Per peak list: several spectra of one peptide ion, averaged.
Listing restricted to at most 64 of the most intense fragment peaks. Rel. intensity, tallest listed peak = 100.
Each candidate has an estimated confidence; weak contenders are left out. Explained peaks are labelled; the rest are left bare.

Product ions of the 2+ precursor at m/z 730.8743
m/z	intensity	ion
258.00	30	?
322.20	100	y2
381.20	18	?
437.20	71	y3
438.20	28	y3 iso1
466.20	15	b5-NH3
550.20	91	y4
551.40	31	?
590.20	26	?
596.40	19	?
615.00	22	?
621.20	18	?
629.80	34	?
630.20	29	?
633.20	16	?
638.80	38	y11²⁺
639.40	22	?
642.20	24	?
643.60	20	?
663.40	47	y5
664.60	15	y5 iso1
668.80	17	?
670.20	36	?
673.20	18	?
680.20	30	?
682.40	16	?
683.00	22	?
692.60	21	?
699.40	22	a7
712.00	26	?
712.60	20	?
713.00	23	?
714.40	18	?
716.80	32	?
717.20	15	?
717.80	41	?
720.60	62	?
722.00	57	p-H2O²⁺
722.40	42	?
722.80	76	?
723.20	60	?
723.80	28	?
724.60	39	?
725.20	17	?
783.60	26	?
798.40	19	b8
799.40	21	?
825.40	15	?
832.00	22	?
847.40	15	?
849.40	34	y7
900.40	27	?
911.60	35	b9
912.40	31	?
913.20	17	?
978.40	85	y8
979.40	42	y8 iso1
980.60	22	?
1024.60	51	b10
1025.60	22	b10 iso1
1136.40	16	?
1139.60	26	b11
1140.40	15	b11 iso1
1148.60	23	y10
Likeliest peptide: LAQGLEDALLDM[Oxidation]R 0.99
Calculated mass: 1459.7341 Da
Explained intensity: 41%
Stretches of unproven order: L1-A2, G4-L5, D7-A8, M12-R13

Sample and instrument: Origin (species): Danio rerio. Precursor fragmentation: CID. Expect fragment mass errors of up to 0.5 m/z.